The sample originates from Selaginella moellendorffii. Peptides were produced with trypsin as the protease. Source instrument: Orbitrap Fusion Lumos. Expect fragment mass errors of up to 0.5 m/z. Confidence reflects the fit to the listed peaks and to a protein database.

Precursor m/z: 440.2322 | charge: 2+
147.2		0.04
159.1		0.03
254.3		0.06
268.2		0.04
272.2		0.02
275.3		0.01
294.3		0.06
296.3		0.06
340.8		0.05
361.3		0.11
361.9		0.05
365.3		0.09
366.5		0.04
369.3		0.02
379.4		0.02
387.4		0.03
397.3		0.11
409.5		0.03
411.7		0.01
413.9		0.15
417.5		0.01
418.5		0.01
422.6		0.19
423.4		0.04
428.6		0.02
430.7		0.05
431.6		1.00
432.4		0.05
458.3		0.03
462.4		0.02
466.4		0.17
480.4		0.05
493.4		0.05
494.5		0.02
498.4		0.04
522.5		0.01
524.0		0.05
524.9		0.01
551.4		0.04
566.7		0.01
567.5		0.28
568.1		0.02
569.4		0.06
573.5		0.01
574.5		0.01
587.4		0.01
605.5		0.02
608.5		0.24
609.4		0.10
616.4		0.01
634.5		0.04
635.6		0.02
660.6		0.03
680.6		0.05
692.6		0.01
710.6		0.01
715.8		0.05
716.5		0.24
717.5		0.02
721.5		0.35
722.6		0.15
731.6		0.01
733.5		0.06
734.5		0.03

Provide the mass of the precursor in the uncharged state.
878.450 Da = 2 × (m/z − 1.00728).

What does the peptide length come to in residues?
8 residues long.

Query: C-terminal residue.
Lysine, i.e. K.

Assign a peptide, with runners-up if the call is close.
GTLDAFQK (confident)

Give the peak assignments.
  147.2 y1
  254.3 b3-H2O
  361.3 y6^2
  387.4 b4
  431.6 precursor-H2O^2
  458.3 b5
  493.4 y4
  494.5 y4 isotope
  608.5 y5
  609.4 y5 isotope
  716.5 b7-NH3
  717.5 b7-NH3 isotope
  721.5 y6
  722.6 y6 isotope
  733.5 b7
  734.5 b7 isotope

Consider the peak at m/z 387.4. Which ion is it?
m/z 387.4 represents b4, namely the first 4 residues (GTLD), charge 1+.

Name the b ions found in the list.
b4, b5 and b7.